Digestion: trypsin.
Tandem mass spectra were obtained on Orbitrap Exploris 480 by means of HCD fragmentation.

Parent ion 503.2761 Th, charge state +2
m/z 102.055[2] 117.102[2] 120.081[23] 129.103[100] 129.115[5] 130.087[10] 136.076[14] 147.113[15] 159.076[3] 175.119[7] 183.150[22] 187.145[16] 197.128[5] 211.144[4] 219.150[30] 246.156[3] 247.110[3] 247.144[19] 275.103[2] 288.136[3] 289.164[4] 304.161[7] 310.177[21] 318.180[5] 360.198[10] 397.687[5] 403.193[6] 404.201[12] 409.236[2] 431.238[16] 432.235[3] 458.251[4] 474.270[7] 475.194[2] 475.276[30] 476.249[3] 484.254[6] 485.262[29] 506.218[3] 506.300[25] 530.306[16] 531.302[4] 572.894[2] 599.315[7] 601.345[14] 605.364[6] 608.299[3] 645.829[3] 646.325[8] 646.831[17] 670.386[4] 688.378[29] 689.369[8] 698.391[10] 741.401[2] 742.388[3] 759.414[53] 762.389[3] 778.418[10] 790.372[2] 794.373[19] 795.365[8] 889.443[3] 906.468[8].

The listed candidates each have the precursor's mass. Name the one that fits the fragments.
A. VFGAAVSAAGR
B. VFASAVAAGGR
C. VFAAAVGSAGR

B.

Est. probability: 90%
Marked peaks: [(175.12, "y1"), (289.16, "y3"), (360.20, "y4"), (431.24, "y5"), (530.31, "y6"), (601.35, "y7"), (688.38, "y8"), (759.41, "y9"), (906.47, "y10"), (247.14, "b2"), (318.18, "b3"), (476.25, "b5"), (741.40, "y9-H2O"), (742.39, "y9-NH3"), (889.44, "y10-NH3"), (219.15, "a2"), (120.08, "immonium F"), (129.12, "immonium R")]